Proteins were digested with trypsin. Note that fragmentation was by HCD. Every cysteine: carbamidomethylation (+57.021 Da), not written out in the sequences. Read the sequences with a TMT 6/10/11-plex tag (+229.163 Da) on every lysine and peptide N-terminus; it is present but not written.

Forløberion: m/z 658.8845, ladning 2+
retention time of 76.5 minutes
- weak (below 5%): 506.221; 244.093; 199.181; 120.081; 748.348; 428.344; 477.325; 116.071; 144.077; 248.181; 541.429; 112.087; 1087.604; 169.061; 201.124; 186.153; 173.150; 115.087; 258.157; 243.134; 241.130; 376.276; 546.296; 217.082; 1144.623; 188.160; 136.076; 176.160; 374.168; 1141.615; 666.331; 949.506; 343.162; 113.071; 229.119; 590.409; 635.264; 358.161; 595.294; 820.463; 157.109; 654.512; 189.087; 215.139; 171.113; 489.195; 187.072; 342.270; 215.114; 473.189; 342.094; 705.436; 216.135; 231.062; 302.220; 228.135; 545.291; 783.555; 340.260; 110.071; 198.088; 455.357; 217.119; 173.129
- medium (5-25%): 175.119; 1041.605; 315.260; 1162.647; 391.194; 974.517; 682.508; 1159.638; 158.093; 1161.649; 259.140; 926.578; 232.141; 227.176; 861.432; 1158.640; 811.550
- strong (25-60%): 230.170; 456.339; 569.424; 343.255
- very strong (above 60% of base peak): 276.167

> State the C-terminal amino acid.
The residue is arginine (R).

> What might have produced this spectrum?
LLLLEDDTR
Probability correct: 99%

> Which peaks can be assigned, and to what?
y1 (175.119), y2 (276.167), y3 (391.194), y4 (506.221), y5 (635.264), y6 (748.348), y7 (861.432), y8 (974.517), b1 (343.255), b2 (456.339), b3 (569.424), b4 (682.508), b5 (811.550), b6 (926.578), b7 (1041.605), y1-H2O (157.109), y1-NH3 (158.093), y2-H2O (258.157), y2-NH3 (259.140), y3-NH3 (374.168), y4-NH3 (489.195), a1 (315.260), a2 (428.344), a3 (541.429), a4 (654.512), a5 (783.555), DT-CO internal (189.087), LL-CO internal (199.181), LE-CO internal (215.139), DT internal (217.082), LL internal (227.176), DD internal (231.062), LE internal (243.134), LLL internal (340.260), LED internal (358.161), LEDD internal (473.189), immonium R-NH3 (112.087), cleaved tag (230.170)

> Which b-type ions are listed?
b1, b2, b3, b4, b5, b6 and b7.